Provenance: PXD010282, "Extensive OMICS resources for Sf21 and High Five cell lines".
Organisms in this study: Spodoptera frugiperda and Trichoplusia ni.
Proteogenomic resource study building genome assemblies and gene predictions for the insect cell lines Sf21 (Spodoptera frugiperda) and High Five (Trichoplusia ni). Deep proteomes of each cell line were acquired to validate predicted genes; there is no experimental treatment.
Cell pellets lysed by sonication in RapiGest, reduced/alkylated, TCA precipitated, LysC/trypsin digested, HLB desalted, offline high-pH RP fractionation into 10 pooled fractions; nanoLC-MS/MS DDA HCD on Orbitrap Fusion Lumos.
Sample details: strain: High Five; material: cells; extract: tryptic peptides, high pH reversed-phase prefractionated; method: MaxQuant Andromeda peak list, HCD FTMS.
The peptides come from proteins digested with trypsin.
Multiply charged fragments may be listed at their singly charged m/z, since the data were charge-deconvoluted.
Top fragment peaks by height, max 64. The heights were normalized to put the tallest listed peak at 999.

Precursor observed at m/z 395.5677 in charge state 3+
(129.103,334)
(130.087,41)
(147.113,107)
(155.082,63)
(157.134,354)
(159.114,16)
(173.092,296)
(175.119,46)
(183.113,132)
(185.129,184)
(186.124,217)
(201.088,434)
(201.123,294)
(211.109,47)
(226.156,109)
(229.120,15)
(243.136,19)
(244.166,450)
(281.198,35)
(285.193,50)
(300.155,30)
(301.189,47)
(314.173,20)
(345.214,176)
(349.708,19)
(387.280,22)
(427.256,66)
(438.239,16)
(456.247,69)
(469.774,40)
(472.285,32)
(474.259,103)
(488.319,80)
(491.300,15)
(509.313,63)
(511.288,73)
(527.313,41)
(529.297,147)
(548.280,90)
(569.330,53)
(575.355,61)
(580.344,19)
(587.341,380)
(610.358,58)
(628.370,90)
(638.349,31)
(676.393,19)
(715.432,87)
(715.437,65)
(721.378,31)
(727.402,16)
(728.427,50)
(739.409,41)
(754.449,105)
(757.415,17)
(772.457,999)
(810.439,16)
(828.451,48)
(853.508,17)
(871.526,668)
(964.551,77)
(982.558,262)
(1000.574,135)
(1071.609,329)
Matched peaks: {"129.103": "y1-H2O", "130.087": "y1-NH3", "147.113": "y1", "157.134": "a2", "173.092": "internal AE-CO", "185.129": "b2", "186.124": "internal GK", "201.088": "internal AE", "226.156": "y2-H2O", "229.120": "y4-NH3(2+)", "243.136": "internal LE", "244.166": "y2", "285.193": "internal VGK", "300.155": "internal AEV", "314.173": "b3", "345.214": "y3", "349.708": "y6-NH3(2+)", "456.247": "y4-H2O", "474.259": "y4", "511.288": "b10-NH3(2+)", "569.330": "y5-H2O", "580.344": "b6-H2O", "587.341": "y5", "715.437": "y6", "754.449": "y7-H2O", "772.457": "y7", "853.508": "y8-H2O", "871.526": "y8", "982.558": "y9-H2O", "1000.574": "y9", "1071.609": "y10"}
Putative peptide: LAEVGKLETPK (99%)
Mods: none
Molecular formula: C53H93N13O17
Mass error: +0.0 ppm
Matched intensity: 76%
Source protein: Polymerase delta-interacting protein 2 isoform X1 (LOC113503042, A0A7E5WJX5)
Observed mass: 1183.681 Da
Residues whose order the peaks leave open: none